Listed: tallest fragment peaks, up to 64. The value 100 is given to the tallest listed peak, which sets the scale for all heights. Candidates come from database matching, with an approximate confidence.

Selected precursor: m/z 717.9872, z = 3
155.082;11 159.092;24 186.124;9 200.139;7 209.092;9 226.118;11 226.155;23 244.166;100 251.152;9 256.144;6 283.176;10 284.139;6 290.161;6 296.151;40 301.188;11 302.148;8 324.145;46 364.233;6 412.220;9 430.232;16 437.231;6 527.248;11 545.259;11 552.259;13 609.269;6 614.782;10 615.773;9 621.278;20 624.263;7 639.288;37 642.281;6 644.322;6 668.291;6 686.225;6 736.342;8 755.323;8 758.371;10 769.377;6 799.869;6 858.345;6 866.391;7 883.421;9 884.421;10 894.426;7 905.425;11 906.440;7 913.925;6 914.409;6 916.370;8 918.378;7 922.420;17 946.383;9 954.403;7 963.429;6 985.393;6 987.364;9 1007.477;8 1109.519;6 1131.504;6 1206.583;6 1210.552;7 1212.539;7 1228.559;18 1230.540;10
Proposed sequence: unidentified

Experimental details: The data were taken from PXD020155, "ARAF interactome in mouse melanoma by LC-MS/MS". The sample was prepared from Mus musculus. Sample details: strain: NRAS-mutated mouse melanoma cells; material: cultured melanoma cells; medium: HAM F-12 with 10% fetal bovine serum; extract: anti-ARAF immunoprecipitation, on-bead tryptic digest. Proteins were digested with trypsin. The measurements used Q Exactive HF-X as the mass spectrometer and HCD for fragmentation.